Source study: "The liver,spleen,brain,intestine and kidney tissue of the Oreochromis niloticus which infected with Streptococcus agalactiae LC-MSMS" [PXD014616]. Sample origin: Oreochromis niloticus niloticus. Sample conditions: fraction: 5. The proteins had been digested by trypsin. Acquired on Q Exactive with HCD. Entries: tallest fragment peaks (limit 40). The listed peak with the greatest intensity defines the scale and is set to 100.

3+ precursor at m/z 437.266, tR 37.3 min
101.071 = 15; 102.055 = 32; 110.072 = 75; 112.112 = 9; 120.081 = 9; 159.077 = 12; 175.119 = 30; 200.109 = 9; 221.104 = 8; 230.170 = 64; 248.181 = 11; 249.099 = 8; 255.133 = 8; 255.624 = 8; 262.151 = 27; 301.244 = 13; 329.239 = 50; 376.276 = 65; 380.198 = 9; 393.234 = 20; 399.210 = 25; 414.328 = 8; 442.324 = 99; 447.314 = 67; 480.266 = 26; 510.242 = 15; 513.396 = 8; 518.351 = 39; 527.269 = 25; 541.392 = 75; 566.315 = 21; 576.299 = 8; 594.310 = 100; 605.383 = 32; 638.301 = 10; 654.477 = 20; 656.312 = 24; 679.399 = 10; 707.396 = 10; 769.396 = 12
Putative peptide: [+229.1629]-VLVLEQHSR (99%)
Modified residues: a TMT 6/10/11-plex tag on the N-terminus
Explained intensity: 58%
Protein: All-trans-retinol 13,14-reductase (RETSAT, A0A669E9Z1)
Protein positions: 89-97
Protein's organism: Oreochromis niloticus
Explained peaks:
- imm Q, 101.071
- imm E, 102.055
- imm H, 110.072
- y1, 175.119
- y3^2+, 200.109
- tag ion, 230.170
- y4-H2O^2+, 255.133
- y4-NH3^2+, 255.624
- y2, 262.151
- a1, 301.244
- b1, 329.239
- y3, 399.210
- a2, 414.328
- b2, 442.324
- y4-NH3, 510.242
- a3, 513.396
- y4, 527.269
- b3, 541.392
- y5-H2O, 638.301
- b4, 654.477
- y5, 656.312
- y6, 769.396